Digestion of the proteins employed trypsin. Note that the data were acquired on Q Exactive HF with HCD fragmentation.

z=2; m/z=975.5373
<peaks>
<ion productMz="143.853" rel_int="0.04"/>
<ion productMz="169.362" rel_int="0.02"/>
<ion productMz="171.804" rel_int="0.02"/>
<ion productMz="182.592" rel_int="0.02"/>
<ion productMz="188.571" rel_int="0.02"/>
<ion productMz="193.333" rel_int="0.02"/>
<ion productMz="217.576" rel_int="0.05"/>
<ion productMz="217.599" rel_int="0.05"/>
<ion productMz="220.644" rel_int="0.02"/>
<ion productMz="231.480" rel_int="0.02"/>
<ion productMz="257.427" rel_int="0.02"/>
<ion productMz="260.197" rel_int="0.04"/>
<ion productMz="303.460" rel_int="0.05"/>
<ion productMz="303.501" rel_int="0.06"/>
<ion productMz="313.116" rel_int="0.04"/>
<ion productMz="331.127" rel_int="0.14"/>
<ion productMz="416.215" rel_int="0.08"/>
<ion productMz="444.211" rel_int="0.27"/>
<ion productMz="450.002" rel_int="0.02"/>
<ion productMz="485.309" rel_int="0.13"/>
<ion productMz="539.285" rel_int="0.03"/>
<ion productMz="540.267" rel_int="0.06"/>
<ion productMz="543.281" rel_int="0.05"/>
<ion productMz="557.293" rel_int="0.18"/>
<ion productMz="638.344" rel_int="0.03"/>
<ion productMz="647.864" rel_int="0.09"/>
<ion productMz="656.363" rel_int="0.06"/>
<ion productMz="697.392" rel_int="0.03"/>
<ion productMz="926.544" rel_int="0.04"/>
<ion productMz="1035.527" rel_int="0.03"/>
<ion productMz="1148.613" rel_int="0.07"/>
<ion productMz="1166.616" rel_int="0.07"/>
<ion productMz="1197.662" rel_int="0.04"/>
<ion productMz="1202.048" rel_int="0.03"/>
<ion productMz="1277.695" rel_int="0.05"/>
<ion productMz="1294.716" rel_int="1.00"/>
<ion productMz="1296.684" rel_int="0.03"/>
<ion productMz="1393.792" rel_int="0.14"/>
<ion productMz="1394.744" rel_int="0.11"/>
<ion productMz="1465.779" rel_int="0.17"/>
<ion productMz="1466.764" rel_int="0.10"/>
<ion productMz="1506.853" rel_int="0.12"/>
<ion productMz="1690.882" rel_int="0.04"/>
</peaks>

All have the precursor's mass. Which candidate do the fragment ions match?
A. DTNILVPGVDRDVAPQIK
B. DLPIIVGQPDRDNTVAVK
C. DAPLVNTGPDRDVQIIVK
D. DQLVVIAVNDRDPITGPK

DTNILVPGVDRDVAPQIK, listed as A. b and y ions matched in the spectrum: 16 for A, 0 for B, 0 for C and 0 for D.

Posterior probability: 99%
Marked peaks: 260.20 y2 | 485.31 y4 | 926.54 y8 | 1197.66 y11 | 1294.72 y12 | 647.86 y12++ | 1393.79 y13 | 697.39 y13++ | 1506.85 y14 | 331.13 b3 | 444.21 b4 | 557.29 b5 | 656.36 b6 | 1394.74 b13 | 1465.78 b14 | 1690.88 b16 | 1277.70 y12-NH3 | 313.12 b3-H2O | 539.29 b5-H2O | 540.27 b5-NH3 | 638.34 b6-H2O | 416.22 a4